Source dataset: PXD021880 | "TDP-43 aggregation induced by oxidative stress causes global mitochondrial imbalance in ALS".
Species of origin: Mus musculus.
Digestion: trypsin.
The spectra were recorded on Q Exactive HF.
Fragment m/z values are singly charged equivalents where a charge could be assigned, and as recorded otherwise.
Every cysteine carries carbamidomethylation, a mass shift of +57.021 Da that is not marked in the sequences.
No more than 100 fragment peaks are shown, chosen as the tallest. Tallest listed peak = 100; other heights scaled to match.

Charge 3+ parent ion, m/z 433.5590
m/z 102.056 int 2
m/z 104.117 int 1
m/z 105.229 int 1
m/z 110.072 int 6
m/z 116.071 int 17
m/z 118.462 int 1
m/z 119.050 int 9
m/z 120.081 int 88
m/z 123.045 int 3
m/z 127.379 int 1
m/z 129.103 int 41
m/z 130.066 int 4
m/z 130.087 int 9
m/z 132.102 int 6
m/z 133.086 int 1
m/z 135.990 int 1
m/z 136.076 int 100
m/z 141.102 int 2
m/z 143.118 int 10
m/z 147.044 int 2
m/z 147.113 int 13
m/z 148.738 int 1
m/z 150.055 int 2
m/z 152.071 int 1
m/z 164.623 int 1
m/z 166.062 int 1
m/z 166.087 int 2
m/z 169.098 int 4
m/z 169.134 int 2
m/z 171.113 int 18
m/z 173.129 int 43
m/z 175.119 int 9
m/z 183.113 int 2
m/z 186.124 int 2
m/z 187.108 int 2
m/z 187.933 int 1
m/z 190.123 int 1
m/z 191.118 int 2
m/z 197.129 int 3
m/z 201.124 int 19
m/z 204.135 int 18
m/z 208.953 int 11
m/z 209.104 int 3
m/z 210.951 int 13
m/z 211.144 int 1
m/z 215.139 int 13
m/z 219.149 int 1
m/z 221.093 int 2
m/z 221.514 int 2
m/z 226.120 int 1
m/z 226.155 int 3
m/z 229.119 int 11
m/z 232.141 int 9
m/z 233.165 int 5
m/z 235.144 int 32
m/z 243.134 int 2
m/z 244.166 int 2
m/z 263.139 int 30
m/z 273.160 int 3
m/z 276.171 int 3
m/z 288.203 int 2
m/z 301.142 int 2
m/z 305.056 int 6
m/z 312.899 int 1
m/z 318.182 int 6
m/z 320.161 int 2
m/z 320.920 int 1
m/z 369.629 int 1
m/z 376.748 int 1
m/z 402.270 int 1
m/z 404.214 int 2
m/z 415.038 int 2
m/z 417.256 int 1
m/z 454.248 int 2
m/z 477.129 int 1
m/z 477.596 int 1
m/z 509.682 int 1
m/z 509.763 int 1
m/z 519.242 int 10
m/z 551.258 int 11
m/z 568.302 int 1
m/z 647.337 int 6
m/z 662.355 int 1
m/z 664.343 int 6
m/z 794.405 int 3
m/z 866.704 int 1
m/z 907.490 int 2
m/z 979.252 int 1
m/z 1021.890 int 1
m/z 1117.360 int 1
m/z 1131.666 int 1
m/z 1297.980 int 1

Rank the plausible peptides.
YVELFKDAEGK
Probability correct: 99%
Lower-ranked matches: none

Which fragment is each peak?
147.11 [y(1)] | 204.14 [y(2)] | 404.21 [y(4)] | 519.24 [y(5)] | 647.34 [y(6)] | 794.41 [y(7)] | 907.49 [y(8)] | 454.25 [y(8)²⁺] | 568.30 [y(10)²⁺] | 263.14 [b(2)] | 129.10 [y(1)-H2O] | 130.09 [y(1)-NH3] | 186.12 [y(2)-H2O] | 187.11 [y(2)-NH3] | 509.76 [y(9)-H2O²⁺] | 235.14 [a(2)] | 201.12 [int(VE-CO)] | 215.14 [int(EL-CO)] | 229.12 [int(VE)] | 243.13 [int(EL)] | 276.17 [int(FK)] | 102.06 [imm. E] | 120.08 [imm. F] | 136.08 [imm. Y]

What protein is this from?
Myelin expression factor 2 (Myef2, Q8C854), residues 120 to 130.